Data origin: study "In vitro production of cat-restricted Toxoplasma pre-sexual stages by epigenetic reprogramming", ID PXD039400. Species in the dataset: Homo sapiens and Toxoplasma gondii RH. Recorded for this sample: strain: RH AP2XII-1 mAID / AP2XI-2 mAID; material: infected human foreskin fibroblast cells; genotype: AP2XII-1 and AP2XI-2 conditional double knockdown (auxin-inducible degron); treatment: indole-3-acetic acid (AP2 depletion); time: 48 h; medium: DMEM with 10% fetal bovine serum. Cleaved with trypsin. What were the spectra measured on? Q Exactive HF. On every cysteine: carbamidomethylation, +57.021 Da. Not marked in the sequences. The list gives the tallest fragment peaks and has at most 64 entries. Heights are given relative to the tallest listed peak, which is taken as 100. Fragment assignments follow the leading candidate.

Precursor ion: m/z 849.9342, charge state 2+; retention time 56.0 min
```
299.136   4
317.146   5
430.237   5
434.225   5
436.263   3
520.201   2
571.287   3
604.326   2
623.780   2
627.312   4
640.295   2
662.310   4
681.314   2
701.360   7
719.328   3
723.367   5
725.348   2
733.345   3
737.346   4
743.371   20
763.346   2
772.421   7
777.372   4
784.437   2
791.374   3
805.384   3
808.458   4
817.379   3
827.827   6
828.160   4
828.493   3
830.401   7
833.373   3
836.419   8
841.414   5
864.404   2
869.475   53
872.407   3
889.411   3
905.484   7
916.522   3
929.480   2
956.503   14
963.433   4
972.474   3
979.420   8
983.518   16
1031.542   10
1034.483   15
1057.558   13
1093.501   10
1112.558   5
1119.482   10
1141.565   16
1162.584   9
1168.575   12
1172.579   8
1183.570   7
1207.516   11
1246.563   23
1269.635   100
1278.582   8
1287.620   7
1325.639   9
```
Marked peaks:
y4	434.225
y6 +AV	604.326
y8 +PA	772.421
y9 +P	869.475
y10 +S	956.503
y11 +T	1057.558
y12 +D	1172.579
y13 +P	1269.635
b3 +TSQ	317.146
b4 +L	430.237
b7 +PDT	743.371
b8 +S	830.401
b3-H2O	299.136
b7-H2O	725.348
precursor-NH3++	841.414
Possible sequences: {"TSQLPDTSPPAAVSAEK": "almost certain"}
Modified residues: none; Elemental formula: C72H119N19O28; Precursor mass error: +3.9 ppm; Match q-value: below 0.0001; Protein: WW domain containing protein (BN1205_014590, B9PY18); Observed mass: 1697.854 Da